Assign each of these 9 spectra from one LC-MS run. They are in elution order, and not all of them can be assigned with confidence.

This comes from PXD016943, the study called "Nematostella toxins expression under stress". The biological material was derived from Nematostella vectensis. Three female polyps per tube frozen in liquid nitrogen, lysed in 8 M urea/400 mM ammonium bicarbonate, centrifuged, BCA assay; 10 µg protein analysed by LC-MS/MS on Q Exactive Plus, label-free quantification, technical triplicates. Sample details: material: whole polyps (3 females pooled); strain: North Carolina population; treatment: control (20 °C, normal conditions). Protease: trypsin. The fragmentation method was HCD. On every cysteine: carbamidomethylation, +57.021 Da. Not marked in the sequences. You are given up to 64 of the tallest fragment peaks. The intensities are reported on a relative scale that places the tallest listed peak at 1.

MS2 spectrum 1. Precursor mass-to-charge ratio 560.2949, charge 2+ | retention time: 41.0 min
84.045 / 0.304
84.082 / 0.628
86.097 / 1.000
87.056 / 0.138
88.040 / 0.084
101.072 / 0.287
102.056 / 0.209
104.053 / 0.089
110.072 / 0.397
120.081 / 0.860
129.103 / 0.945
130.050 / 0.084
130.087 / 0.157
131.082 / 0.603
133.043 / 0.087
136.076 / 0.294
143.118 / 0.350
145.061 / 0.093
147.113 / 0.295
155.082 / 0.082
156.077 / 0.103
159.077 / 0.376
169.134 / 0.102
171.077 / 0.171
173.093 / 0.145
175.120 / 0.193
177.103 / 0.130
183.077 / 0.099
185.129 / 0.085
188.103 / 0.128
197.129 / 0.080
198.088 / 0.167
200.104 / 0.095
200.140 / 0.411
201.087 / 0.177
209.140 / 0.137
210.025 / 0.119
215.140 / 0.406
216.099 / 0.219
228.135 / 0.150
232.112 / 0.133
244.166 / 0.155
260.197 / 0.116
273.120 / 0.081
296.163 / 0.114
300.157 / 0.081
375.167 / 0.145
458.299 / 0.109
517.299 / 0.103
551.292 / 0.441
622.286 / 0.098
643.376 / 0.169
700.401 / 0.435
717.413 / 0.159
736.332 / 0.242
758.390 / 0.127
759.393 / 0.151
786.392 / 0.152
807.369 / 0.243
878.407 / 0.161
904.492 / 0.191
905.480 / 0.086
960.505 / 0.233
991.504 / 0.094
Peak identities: 147.11 [y1 +K], 260.20 [y2 +L], 517.30 [y4 +EQ], 717.41 [y6 +TV], 960.51 [y9 +GGE], 159.08 [b2 +SA], 216.10 [b3 +G], 273.12 [b4 +G], 129.10 [y1-H2O], 130.09 [y1-NH3], 198.09 [b3-H2O], 131.08 [a2], 188.10 [a3], 84.05 [imm(E-H2O)], 84.08 [imm(K-NH3)], 86.10 [imm(L/I)], 101.07 [imm(Q)], 102.06 [imm(E)]
Suggested sequence: SAGGETVEQLK isolated at M+1
Estimated probability: 99%

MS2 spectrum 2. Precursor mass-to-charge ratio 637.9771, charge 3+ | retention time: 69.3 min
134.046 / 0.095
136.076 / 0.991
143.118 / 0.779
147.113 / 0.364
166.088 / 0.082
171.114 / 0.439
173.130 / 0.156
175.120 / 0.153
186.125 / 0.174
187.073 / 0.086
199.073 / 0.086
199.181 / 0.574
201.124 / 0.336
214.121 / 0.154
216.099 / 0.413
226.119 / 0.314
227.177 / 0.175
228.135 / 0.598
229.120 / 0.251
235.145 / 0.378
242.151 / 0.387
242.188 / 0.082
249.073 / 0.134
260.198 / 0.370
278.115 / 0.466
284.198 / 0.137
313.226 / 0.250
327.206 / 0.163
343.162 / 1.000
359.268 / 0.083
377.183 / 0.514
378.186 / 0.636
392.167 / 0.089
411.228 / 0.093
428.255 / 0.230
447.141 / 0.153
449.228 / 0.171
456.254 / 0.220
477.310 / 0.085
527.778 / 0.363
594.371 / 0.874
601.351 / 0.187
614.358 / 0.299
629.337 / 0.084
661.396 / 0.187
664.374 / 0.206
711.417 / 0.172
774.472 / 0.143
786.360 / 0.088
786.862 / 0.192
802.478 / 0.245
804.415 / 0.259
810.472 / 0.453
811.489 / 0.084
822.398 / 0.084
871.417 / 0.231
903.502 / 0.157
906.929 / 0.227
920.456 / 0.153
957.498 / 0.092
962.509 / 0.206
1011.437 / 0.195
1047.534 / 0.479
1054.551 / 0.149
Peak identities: 147.11 [y1 +K], 477.31 [y4 +KTT], 802.48 [y7 +PID], 962.51 [y8 +C], 786.36 [y13^2+], 871.42 [y15^2+ +GL], 906.93 [y16^2+ +A], 171.11 [b2 +VA], 228.14 [b3 +G], 456.25 [b5 +LD], 143.12 [a2], 428.26 [a5], 242.15 [int(AGL)], 136.08 [imm(Y)]
Suggested sequence: VAGLDSDYECPIDKTTK
Estimated probability: 99%

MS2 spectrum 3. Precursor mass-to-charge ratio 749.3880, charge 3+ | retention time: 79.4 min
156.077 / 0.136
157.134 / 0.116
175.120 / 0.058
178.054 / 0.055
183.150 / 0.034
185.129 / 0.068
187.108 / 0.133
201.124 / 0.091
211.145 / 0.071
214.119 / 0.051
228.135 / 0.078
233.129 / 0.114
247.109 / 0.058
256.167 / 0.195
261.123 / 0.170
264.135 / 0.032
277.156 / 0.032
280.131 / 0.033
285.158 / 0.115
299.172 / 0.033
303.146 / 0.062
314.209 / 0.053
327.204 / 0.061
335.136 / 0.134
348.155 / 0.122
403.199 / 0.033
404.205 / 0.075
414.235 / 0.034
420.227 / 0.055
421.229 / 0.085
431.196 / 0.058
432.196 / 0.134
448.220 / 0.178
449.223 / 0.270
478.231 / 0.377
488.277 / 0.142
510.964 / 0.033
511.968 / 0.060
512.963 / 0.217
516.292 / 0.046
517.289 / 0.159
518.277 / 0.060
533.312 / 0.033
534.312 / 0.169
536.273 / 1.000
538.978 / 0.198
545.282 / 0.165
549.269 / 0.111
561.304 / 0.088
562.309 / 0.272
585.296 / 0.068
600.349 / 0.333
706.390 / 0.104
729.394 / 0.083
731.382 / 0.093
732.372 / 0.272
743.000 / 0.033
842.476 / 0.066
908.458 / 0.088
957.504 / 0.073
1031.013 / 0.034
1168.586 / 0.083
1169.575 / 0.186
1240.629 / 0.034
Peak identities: 175.12 [y1 +R], 600.35 [y5], 729.39 [y6 +E], 842.48 [y7 +L], 957.50 [y8 +D], 185.13 [b2 +AL], 299.17 [b3 +N], 157.13 [a2]
Suggested sequence: ALNSMNAAGKESLDLEPTVQR isolated at M+2
Estimated probability: 80%
Lower-ranked matches: ALNSMN[Deamidated]AAGKESLDLEPTVQR isolated at M+1, 5%
Either deamidation, or the instrument picked a heavier isotope.

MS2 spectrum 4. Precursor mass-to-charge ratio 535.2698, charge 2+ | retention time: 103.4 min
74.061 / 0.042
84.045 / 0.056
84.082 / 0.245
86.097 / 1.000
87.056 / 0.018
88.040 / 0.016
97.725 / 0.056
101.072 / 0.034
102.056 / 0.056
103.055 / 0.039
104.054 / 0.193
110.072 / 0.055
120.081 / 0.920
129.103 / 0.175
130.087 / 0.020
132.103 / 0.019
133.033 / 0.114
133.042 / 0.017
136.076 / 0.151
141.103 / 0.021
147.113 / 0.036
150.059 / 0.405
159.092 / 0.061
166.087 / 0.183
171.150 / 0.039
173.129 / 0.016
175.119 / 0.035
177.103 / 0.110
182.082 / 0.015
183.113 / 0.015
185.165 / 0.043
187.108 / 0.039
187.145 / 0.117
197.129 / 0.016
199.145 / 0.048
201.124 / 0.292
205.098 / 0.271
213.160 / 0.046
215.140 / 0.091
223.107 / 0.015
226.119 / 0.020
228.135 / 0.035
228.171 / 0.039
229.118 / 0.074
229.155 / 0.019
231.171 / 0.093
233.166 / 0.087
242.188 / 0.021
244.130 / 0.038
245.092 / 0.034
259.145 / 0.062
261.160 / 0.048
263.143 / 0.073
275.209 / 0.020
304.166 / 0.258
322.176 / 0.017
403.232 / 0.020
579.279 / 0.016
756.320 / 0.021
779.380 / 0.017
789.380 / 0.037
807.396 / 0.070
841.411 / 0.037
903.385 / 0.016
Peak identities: no assignments
Suggested sequence: unassigned

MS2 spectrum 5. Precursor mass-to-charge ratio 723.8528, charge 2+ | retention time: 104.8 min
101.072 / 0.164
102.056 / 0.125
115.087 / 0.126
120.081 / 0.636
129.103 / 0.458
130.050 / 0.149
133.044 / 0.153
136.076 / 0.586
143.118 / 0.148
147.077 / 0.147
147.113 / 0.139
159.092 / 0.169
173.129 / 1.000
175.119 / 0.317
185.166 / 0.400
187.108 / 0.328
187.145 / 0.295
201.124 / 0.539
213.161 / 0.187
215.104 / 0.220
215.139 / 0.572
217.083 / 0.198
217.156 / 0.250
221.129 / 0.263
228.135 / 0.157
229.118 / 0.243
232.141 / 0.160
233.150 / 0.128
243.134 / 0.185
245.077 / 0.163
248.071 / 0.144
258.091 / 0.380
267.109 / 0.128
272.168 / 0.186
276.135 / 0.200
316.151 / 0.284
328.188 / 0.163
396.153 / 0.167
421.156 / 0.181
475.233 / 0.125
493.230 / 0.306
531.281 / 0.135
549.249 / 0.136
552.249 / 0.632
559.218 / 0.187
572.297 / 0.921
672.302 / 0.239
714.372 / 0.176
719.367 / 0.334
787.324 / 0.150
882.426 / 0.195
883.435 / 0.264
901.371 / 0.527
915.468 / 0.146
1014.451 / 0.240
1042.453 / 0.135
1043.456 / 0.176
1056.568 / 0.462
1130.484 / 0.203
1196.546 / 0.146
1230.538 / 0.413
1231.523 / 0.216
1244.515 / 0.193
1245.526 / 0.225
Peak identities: 217.16 [y2 +VV], 267.11 [b2 +EH], 396.15 [b3 +E], 559.22 [b4 +Y], 672.30 [b5 +I], 787.32 [b6 +D], 901.37 [b7 +N], 1014.45 [b8 +L], 1230.54 [b10 +TD], 549.25 [b9-H2O^2+], 102.06 [a1], 136.08 [imm(Y)]
Suggested sequence: EHEYIDNLTDVV
Estimated probability: 90%

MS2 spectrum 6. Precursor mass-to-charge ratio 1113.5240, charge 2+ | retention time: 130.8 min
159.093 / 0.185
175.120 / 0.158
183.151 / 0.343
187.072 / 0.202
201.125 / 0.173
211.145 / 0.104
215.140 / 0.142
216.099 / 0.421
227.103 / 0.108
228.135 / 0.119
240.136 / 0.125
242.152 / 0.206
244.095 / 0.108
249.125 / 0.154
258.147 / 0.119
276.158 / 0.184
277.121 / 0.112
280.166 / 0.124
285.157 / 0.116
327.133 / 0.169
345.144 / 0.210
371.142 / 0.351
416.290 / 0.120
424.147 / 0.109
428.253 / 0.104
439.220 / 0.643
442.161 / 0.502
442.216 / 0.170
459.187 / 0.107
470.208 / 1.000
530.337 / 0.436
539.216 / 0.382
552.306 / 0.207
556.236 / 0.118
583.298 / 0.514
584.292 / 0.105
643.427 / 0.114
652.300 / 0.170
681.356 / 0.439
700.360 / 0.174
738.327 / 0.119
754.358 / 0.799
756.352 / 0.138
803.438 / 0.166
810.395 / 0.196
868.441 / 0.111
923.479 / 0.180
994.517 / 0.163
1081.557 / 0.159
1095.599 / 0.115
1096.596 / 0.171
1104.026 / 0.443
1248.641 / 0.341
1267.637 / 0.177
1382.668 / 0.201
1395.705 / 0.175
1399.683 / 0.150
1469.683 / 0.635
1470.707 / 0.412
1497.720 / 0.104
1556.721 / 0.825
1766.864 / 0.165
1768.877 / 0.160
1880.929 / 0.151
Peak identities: 276.16 [y2 +EK], 439.22 [y3 +Y], 552.31 [y4 +L], 681.36 [y5 +E], 810.40 [y6 +E], 923.48 [y7 +L], 994.52 [y8 +A], 1081.56 [y9 +S], 1267.64 [y10 +W], 1382.67 [y11 +D], 1469.68 [y12 +S], 1556.72 [y13 +S], 1766.86 [y15 +PL], 1880.93 [y17 +GG], 216.10 [b2 +QS], 345.14 [b3 +E], 459.19 [b5 +GG], 556.24 [b6 +P], 756.35 [b8 +LS], 258.15 [y2-H2O], 327.13 [b3-H2O], 442.16 [b5-NH3], 539.22 [b6-NH3], 652.30 [b7-NH3], 1104.03 [parent-H2O^2+], 183.15 [int(PL-CO)], 187.07 [int(EG)], 201.13 [int(LS)], 211.15 [int(PL)], 244.10 [int(EGG)], 159.09 [imm(W)]
Suggested sequence: QSEGGPLSSDWSALEELYEK isolated at M+1
Estimated probability: 99%

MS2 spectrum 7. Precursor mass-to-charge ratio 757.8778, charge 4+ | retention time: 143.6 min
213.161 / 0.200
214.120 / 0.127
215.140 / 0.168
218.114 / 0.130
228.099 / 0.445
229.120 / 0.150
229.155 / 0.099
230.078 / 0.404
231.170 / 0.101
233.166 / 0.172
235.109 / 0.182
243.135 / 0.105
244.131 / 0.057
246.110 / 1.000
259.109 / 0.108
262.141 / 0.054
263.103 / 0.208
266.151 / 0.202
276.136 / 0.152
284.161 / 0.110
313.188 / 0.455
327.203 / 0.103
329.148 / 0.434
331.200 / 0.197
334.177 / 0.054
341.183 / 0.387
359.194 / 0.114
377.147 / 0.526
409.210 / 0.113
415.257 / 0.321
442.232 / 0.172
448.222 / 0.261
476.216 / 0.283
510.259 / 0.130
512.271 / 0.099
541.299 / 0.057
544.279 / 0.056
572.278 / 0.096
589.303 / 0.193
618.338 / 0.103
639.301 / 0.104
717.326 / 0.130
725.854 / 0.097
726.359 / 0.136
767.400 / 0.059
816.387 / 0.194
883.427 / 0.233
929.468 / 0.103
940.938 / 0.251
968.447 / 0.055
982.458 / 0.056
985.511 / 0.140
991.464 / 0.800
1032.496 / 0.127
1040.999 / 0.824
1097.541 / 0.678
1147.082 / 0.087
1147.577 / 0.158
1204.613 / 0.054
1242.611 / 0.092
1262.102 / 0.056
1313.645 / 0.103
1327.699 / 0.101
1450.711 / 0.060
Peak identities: 262.14 [y2 +DK], 409.21 [y3 +F], 510.26 [y4 +T], 639.30 [y5 +E], 767.40 [y6 +K], 985.51 [y8 +FA], 1242.61 [y10 +EQ], 1313.65 [y11 +A], 1450.71 [y12 +H], 725.85 [y12^2+], 883.43 [y15^2+ +SVE], 940.94 [y16^2+ +D], 991.46 [y17^2+ +T], 1041.00 [y18^2+ +V], 1097.54 [y19^2+ +L], 1147.08 [y20^2+ +V], 246.11 [b3 +SGT], 359.19 [b4 +I], 244.13 [y2-H2O], 982.46 [y17-H2O^2+], 228.10 [b3-H2O], 341.18 [b4-H2O], 717.33 [b7-H2O], 816.39 [b8-H2O], 218.11 [a3], 331.20 [a4], 213.16 [int(VL)], 214.12 [int(NV)], 215.14 [int(TI)], 229.12 [int(VE)], 230.08 [int(DN)], 235.11 [int(FD-CO)], 263.10 [int(FD)], 276.14 [int(QF)], 327.20 [int(NVL)], 329.15 [int(DNV)], 377.15 [int(FDN)], 442.23 [int(DNVL)], 476.22 [int(FDNV)], 726.36 [y12^2+ iso1], 1147.58 [y20^2+ iso1]
Suggested sequence: SGTIFDNVLVTDSVEHAEQFAKETFDK isolated at M+1
Estimated probability: 99%

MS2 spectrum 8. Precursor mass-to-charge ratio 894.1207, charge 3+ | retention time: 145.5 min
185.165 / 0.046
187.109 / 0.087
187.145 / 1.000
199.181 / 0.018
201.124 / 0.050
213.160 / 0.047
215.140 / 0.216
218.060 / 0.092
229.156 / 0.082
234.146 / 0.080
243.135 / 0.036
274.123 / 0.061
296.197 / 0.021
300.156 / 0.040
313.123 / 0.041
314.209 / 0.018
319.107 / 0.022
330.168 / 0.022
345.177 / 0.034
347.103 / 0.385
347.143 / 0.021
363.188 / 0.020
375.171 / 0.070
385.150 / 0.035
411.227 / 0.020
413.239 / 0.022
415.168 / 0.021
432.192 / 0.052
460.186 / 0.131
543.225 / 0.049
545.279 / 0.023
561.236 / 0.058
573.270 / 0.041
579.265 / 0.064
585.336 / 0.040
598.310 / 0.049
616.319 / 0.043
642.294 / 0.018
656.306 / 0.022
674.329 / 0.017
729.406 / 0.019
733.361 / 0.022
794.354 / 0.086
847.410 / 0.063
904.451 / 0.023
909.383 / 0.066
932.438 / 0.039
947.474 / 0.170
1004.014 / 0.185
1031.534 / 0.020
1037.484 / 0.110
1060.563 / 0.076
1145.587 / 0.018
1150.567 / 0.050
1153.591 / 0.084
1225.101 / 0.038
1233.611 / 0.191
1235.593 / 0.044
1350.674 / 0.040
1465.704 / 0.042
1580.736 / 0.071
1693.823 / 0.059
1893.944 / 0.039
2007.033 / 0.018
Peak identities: 234.15 [y2 +SK], 363.19 [y3 +E], 579.27 [y5 +SE], 794.35 [y7 +SQ], 909.38 [y8 +N[Deamidated]], 1037.48 [y9 +K], 1150.57 [y10 +I], 1350.67 [y12 +SL], 1465.70 [y13 +D], 733.36 [y13^2+], 1580.74 [y14 +D], 1693.82 [y15 +L], 847.41 [y15^2+], 1893.94 [y17 +SL], 947.47 [y17^2+], 2007.03 [y18 +L], 1004.01 [y18^2+], 1060.56 [y19^2+ +I], 1153.59 [y21^2+ +GE], 1233.61 [y22^2+ +C], 215.14 [b2 +TI], 375.17 [b3 +C], 432.19 [b4 +G], 561.24 [b5 +E], 674.33 [b6 +I], 345.18 [y3-H2O], 1225.10 [y22-NH3^2+], 543.23 [b5-H2O], 656.31 [b6-H2O], 187.15 [a2], 201.12 [int(LS)], 218.06 [int(CG)], 243.14 [int(EI)], 274.12 [int(IC)], 296.20 [int(ILS-H2O)], 300.16 [int(GEI)], 314.21 [int(ILS)], 347.10 [int(CGE)], 413.24 [int(GEIL)], 460.19 [int(ICGE)]
Suggested sequence: TICGEILSLLDDSLIKN[Deamidated]SQSEESK
Estimated probability: 98%

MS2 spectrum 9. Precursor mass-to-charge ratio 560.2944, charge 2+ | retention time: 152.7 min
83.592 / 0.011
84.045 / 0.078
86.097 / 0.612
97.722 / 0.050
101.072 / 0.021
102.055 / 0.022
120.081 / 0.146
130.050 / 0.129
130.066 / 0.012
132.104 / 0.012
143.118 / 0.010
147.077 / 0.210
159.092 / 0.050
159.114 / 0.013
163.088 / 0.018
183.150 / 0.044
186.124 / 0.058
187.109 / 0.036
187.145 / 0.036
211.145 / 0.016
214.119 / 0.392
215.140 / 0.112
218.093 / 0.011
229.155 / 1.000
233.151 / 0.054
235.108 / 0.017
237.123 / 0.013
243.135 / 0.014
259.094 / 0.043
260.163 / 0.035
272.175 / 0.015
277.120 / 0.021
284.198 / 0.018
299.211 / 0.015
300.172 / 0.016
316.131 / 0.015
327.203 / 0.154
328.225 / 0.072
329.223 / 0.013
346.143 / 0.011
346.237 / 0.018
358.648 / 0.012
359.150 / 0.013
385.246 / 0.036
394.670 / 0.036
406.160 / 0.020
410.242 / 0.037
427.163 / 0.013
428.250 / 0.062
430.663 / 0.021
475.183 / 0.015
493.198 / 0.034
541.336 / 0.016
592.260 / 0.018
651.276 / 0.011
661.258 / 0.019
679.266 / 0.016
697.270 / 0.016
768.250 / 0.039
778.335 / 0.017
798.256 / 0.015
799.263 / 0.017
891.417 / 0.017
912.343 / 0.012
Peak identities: 132.10 [y1 +I], 229.16 [y2 +P], 187.11 [b2 +VS], 592.26 [b5 +FEE], 778.34 [b6 +W], 891.42 [b7 +L], 211.15 [y2-H2O], 159.11 [a2], 235.11 [int(SF)], 259.09 [int(EE)], 272.18 [int(WL-CO)], 277.12 [int(FE)], 300.17 [int(WL)], 316.13 [int(EW)], 406.16 [int(FEE)], 84.05 [imm(E-H2O)], 86.10 [imm(L/I)], 102.06 [imm(E)], 120.08 [imm(F)], 159.09 [imm(W)]
Suggested sequence: VSFEEWLPI
Estimated probability: 95%